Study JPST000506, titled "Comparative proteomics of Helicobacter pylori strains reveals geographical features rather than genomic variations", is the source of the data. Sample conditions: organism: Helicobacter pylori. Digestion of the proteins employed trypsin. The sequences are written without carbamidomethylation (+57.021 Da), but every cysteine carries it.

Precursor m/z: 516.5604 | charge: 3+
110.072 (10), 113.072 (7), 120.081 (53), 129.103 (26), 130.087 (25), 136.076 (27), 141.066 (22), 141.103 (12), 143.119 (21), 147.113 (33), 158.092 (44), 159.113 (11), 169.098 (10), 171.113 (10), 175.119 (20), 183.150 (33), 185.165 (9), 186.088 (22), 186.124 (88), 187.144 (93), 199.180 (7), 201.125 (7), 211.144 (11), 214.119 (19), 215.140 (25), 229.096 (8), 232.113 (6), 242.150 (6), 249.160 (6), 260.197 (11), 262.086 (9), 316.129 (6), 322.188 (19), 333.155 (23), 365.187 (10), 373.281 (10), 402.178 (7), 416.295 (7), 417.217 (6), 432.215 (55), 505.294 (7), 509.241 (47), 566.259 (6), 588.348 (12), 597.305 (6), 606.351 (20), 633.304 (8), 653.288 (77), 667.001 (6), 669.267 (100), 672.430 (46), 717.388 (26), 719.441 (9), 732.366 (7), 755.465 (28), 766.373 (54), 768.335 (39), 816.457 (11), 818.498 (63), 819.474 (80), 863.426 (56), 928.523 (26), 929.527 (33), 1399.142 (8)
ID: NAFSVNM[Oxidation]VCGSSMK
Estimated confidence: confident
Runners-up: nothing close
Mods: oxidation on M7; Monoisotopic mass: 1546.6578 Da; Share of listed intensity explained: 27%; Bonds covered: 8 of 13; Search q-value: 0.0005; Order taken from the database: N1-A2, S4-N6, G10-S11, S12-M13
Annotation: y6 (669.267), imm F (120.081), y5 (509.241), a2 (158.092), y7 (768.335), y1 (147.113), y1-H2O (129.103), y1-NH3 (130.087), b3 (333.155), b2 (186.088), y3 (365.187), b6 (633.304), b4-H2O (402.178), b3-NH3 (316.129)